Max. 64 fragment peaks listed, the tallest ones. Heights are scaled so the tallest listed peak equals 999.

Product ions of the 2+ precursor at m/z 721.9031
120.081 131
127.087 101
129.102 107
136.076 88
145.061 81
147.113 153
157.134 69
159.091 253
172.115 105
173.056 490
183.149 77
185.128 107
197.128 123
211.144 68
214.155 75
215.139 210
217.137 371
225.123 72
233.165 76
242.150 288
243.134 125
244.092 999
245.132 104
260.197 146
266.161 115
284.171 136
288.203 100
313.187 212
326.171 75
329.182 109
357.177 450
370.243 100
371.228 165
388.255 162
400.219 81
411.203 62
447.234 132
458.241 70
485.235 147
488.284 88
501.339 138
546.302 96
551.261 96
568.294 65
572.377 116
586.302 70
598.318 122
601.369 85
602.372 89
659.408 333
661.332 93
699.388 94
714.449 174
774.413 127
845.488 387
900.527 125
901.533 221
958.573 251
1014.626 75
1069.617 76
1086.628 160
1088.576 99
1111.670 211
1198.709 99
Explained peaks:
147.113,y1 +K
260.197,y2 +L
388.255,y3 +Q
501.339,y4 +L
572.377,y5 +A
659.408,y6 +S
845.488,y7 +W
958.573,y8 +L
1086.628,y9 +Q
173.056,b1 +(carb)-E
244.092,b2 +A
357.177,b3 +L
485.235,b4 +Q
598.318,b5 +L
129.102,y1-H2O
370.243,y3-H2O
371.228,y3-NH3
145.061,a1
329.182,a3
157.134,int(AL-CO)
185.128,int(AL)
214.155,int(LQ-CO)
242.150,int(LQ)
313.187,int(ALQ)
400.219,int(SALQ)
458.241,int(LWSA)
159.091,immonium W
Top candidate: (carb)-EALQLWSALQLK 0.99
Mods: carbamylation on the N-terminus | Molecular formula: C66H107N17O19 | Calculated mass: 1441.7929 Da | From protein: Ketosamine-3-kinase (FN3KRP, Q9HA64) | Order not fixed by the main ion series: none

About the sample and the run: Sample source (organism): Homo sapiens. Recorded for this sample: clinical group: histologically normal; time: adult; material: monocytes; extract: basic reversed-phase peptide fractionation; method: basic reversed-phase fractionation, LTQ Orbitrap Elite; fraction: 05. Digestion enzyme: trypsin. Precursors were fragmented using HCD.